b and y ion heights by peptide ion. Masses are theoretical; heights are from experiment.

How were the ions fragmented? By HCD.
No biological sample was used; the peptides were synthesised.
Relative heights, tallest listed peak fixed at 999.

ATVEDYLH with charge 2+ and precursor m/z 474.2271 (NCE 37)
#1 156.08=999 y1
#2 173.09=157 b2
#3 269.16=211 y2
#4 272.16=6 b3
#5 432.22=72 y3
#6 547.25=101 y4
#7 676.29=172 y5
#8 775.36=61 y6

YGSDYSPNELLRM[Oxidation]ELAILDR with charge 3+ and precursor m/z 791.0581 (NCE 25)
#1 175.12=64 y1
#2 221.09=293 b2
#3 290.15=6 y2
#4 308.12=132 b3
#5 403.23=17 y3
#6 423.15=273 b4
#7 516.31=24 y4
#8 566.81=72 y9^2
#9 586.21=129 b5
#10 587.35=51 y5
#11 623.35=55 y10^2
#12 673.25=77 b6
#13 679.89=72 y11^2
#14 698.33=10 b12^2
#15 700.44=30 y6
#16 744.42=22 y12^2
#17 801.44=38 y13^2
#18 829.48=9 y7
#19 836.37=28 b14^2
#20 849.96=999 y14^2
#21 893.48=968 y15^2
#22 928.43=13 b16^2
#23 975.01=490 y16^2
#24 976.51=20 y8
#25 1032.53=246 y17^2
#26 1076.04=315 y18^2
#27 1104.55=330 y19^2

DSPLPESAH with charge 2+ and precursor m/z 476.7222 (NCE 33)
#1 156.08=379 y1
#2 203.07=73 b2
#3 227.11=50 y2
#4 270.62=145 y5^2
#5 300.12=44 b3
#6 314.15=152 y3
#7 327.17=19 y6^2
#8 375.69=104 y7^2
#9 419.21=9 y8^2
#10 443.19=41 y4
#11 540.24=999 y5
#12 653.33=71 y6
#13 750.38=78 y7

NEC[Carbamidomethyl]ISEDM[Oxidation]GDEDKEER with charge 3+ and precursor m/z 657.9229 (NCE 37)
#1 175.12=519 y1
#2 244.09=687 b2
#3 281.15=42 y4^2
#4 304.16=930 y2
#5 404.12=660 b3
#6 433.20=368 y3
#7 489.21=183 y8^2
#8 561.30=906 y4
#9 562.73=455 y9^2
#10 620.24=371 y10^2
#11 676.33=308 y5
#12 684.76=110 y11^2
#13 728.28=638 y12^2
#14 784.82=106 y13^2
#15 805.37=631 y6
#16 920.40=256 y7
#17 977.42=999 y8
#18 1124.45=164 y9
#19 1239.48=122 y10
#20 1368.52=49 y11
#21 1455.55=102 y12

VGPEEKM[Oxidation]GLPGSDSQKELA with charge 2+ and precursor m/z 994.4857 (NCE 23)
#1 383.19=228 b4
#2 460.28=72 y4
#3 512.24=60 b5
#4 588.34=17 y5
#5 640.33=62 b6
#6 675.37=120 y6
#7 738.87=16 y14^2
#8 764.85=15 b15^2
#9 787.37=46 b7
#10 790.39=25 y7
#11 803.39=47 y15^2
#12 828.90=189 b16^2
#13 844.39=29 b8
#14 877.43=17 y8
#15 893.42=474 b17^2
#16 916.44=218 y17^2
#17 934.45=22 y9
#18 944.95=78 y18^2
#19 949.96=999 b18^2
#20 957.47=600 b9
#21 1031.50=561 y10
#22 1054.52=16 b10
#23 1111.55=11 b11
#24 1144.58=18 y11
#25 1198.58=14 b12
#26 1201.61=42 y12
#27 1313.60=62 b13
#28 1348.64=28 y13
#29 1400.64=10 b14
#30 1476.74=16 y14
#31 1528.69=22 b15
#32 1605.78=18 y15

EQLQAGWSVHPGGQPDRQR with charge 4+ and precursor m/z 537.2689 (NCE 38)
#1 175.12=78 y1
#2 230.14=52 y3^2
#3 258.11=119 b2
#4 303.18=50 y2
#5 337.51=17 y9^3
#6 371.19=15 b3
#7 383.20=52 y10^3
#8 428.72=29 y7^2
#9 445.23=35 y12^3
#10 457.23=76 y8^2
#11 459.28=137 y3
#12 505.76=999 y9^2
#13 507.26=44 y13^3
#14 526.26=23 y14^3
#15 549.94=15 y15^3
#16 574.29=278 y10^2
#17 617.30=5 b11^2
#18 623.82=107 y11^2
#19 667.34=342 y12^2
#20 760.38=51 y13^2
#21 788.89=122 y14^2
#22 824.41=132 y15^2
#23 856.44=18 y7
#24 888.44=7 y16^2
#25 913.46=13 y8
#26 1010.51=52 y9

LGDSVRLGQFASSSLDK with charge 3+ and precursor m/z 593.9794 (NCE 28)
#1 147.11=37 y1
#2 171.11=107 b2
#3 262.14=42 y2
#4 286.14=39 b3
#5 314.67=3 b6^2
#6 354.18=4 y7^2
#7 373.17=9 b4
#8 375.22=14 y3
#9 399.73=3 b8^2
#10 427.72=8 y8^2
#11 462.26=17 y4
#12 463.76=32 b9^2
#13 472.24=5 b5
#14 537.29=32 b10^2
#15 549.29=40 y5
#16 572.81=9 b11^2
#17 616.33=4 b12^2
#18 628.34=23 b6
#19 636.32=159 y6
#20 654.85=69 y12^2
#21 704.38=79 y13^2
#22 707.36=118 y7
#23 741.43=11 b7
#24 747.90=240 y14^2
#25 759.90=3 b15^2
#26 798.45=26 b8
#27 805.41=471 y15^2
#28 833.92=999 y16^2
#29 854.43=86 y8
#30 926.51=72 b9
#31 982.48=6 y9
#32 1039.51=13 y10
#33 1073.57=12 b10
#34 1144.61=4 b11
#35 1152.59=9 y11
#36 1405.71=10 b14

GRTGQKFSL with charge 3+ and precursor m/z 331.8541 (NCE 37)
#1 132.10=511 y1
#2 158.09=36 b3^2
#3 214.13=556 b2
#4 219.13=151 y2
#5 315.18=217 b3
#6 366.20=65 y3
#7 372.20=619 b4
#8 388.21=84 b7^2
#9 494.30=63 y4
#10 500.26=999 b5
#11 628.35=195 b6

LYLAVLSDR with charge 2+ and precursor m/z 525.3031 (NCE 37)
#1 175.12=424 y1
#2 245.63=2 y4^2
#3 277.15=827 b2
#4 290.15=38 y2
#5 295.17=8 y5^2
#6 377.18=192 y3
#7 390.24=138 b3
#8 461.28=36 b4
#9 490.26=417 y4
#10 560.34=6 b5
#11 589.33=506 y5
#12 660.37=927 y6
#13 773.45=999 y7
#14 936.51=153 y8

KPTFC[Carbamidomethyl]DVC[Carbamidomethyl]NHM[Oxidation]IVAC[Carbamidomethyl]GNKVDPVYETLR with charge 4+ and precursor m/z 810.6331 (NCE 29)
#1 175.12=25 y1
#2 226.15=35 b2
#3 288.20=4 y2
#4 389.25=14 y3
#5 439.24=20 y7^2
#6 518.29=7 y4
#7 610.34=6 y10^2
#8 617.27=5 b15^3
#9 630.27=15 b10^2
#10 681.36=35 y5
#11 703.79=36 b11^2
#12 706.69=4 y18^3
#13 749.33=19 b6
#14 750.01=12 b19^3
#15 775.89=9 y13^2
#16 788.35=32 b20^3
#17 809.86=16 b13^2
#18 811.40=999 y14^2
#19 845.38=22 b14^2
#20 848.40=16 b7
#21 860.94=19 y15^2
#22 877.48=214 y7
#23 917.48=15 y16^2
#24 925.40=7 b15^2
#25 953.91=5 b16^2
#26 991.00=8 y17^2
#27 992.50=106 y8
#28 1005.46=6 y25^3
#29 1008.43=7 b8
#30 1010.93=9 b17^2
#31 1059.53=7 y18^2
#32 1091.57=40 y9
#33 1122.47=13 b9
#34 1124.51=6 b19^2
#35 1303.61=5 y22^2
#36 1361.62=7 b23^2

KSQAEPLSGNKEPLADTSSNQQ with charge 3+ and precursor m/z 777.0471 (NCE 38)
#1 147.08=999 y1
#2 216.13=66 b2
#3 275.14=95 y2
#4 344.19=57 b3
#5 415.23=88 b4
#6 544.27=475 b5
#7 635.33=109 b12^2
#8 641.33=72 b6
#9 754.41=177 b7
#10 833.43=80 b16^2
#11 841.44=108 b8
#12 898.46=62 b9
#13 1012.51=117 b10
#14 1140.60=58 b11
#15 1269.64=61 b12

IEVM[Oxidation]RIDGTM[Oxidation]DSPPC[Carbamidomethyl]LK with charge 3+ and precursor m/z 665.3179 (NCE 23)
#1 147.11=72 y1
#2 243.13=848 b2
#3 260.20=48 y2
#4 307.67=101 y5^2
#5 342.20=112 b3
#6 351.19=32 y6^2
#7 437.23=77 b7^2
#8 482.22=181 y8^2
#9 489.24=36 b4
#10 516.26=63 b9^2
#11 517.28=103 y4
#12 532.74=74 y9^2
#13 561.25=88 y10^2
#14 589.78=120 b10^2
#15 614.33=605 y5
#16 618.77=70 y11^2
#17 647.29=225 b11^2
#18 675.31=48 y12^2
#19 690.81=261 b12^2
#20 701.37=264 y6
#21 739.34=31 b13^2
#22 753.36=113 y13^2
#23 758.42=82 b6
#24 816.39=365 y7
#25 826.88=271 y14^2
#26 873.45=107 b7
#27 876.41=999 y15^2
#28 930.47=45 b8
#29 940.93=280 y16^2
#30 963.43=77 y8
#31 1031.52=88 b9
#32 1121.50=25 y10
#33 1236.52=23 y11
#34 1380.61=17 b12

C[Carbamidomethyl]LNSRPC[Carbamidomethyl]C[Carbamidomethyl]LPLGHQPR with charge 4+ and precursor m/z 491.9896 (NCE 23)
#1 269.15=32 y4^2
#2 272.17=24 y2
#3 274.12=117 b2
#4 297.66=13 y5^2
#5 316.15=24 b5^2
#6 388.16=29 b3
#7 400.23=39 y3
#8 402.73=73 y7^2
#9 445.55=22 y11^3
#10 497.59=50 y12^3
#11 522.58=24 b13^3
#12 524.71=47 b8^2
#13 526.60=155 y13^3
#14 537.29=20 y4
#15 564.61=999 y14^3
#16 581.25=31 b9^2
#17 594.31=89 y5
#18 602.31=131 y15^3
#19 629.78=15 b10^2
#20 667.83=34 y11^2
#21 707.39=20 y6
#22 804.45=48 y7
#23 888.38=20 b7

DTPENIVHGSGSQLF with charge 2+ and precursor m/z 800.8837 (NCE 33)
#1 166.09=979 y1
#2 217.08=538 b2
#3 279.17=999 y2
#4 407.23=37 y3
#5 554.26=659 b11^2
#6 557.22=99 b5
#7 597.77=115 b12^2
#8 638.31=70 y6
#9 670.30=219 b6
#10 692.85=153 y13^2
#11 695.34=105 y7
#12 718.34=85 b14^2
#13 769.37=184 b7
#14 832.39=436 y8
#15 906.43=182 b8
#16 931.46=216 y9
#17 963.45=100 b9
#18 1044.55=118 y10
#19 1050.49=103 b10
#20 1107.51=282 b11
#21 1158.59=161 y11
#22 1194.54=178 b12
#23 1287.63=82 y12
#24 1322.60=250 b13
#25 1384.69=120 y13